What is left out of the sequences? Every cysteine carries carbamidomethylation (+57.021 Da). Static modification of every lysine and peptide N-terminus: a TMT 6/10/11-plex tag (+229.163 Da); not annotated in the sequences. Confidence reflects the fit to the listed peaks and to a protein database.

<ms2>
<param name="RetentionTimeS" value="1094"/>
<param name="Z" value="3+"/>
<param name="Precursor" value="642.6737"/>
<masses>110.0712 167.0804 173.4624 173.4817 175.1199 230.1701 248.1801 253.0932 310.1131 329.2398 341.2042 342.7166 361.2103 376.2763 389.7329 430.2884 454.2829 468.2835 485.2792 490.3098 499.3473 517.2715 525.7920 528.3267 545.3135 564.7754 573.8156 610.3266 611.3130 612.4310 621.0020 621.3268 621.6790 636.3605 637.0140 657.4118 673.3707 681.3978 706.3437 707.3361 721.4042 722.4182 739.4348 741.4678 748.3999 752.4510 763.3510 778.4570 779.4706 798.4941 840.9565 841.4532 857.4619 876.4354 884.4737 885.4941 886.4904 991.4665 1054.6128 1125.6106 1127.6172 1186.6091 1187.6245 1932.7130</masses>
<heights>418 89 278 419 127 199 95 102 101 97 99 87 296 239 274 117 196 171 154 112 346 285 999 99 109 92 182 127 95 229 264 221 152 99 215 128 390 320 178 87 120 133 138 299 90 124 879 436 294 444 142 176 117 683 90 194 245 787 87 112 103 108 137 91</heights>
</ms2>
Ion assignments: y1 at 175.12, y6 at 706.34, y7 at 763.35, y8 at 876.44, y9 at 991.47, y10²⁺ at 564.78, b1 at 329.24, b3 at 499.35, b4 at 612.43, b5 at 741.47, b6 at 798.49, b7²⁺ at 468.28, b8²⁺ at 525.79, int. HD at 253.09, int. GHD at 310.11, H immonium at 110.07, cleaved tag at 230.17
Possible peptides:
1. VAVIEGHDIGGTCVNR, probability 99%
Modifications: only the fixed ones; Theoretical neutral mass: 1924.9992 Da; Precursor mass error: +0.0 ppm; Explained intensity: 43%; Protein: Dihydrolipoyl dehydrogenase (CHLRE_01g016514v5, A0A2K3E5S1); Location: 110-125; Organism: Chlamydomonas reinhardtii; Stretches of unproven order: A2-V3, G11-N15

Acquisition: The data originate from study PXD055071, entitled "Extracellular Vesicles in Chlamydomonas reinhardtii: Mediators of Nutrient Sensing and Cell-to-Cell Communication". The sample material stems from Chlamydomonas reinhardtii. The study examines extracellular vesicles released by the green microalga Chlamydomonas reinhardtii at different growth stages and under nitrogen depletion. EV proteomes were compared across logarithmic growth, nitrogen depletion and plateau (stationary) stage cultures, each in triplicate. Digestion was done with trypsin. Note that the data were acquired on Orbitrap Fusion with HCD fragmentation.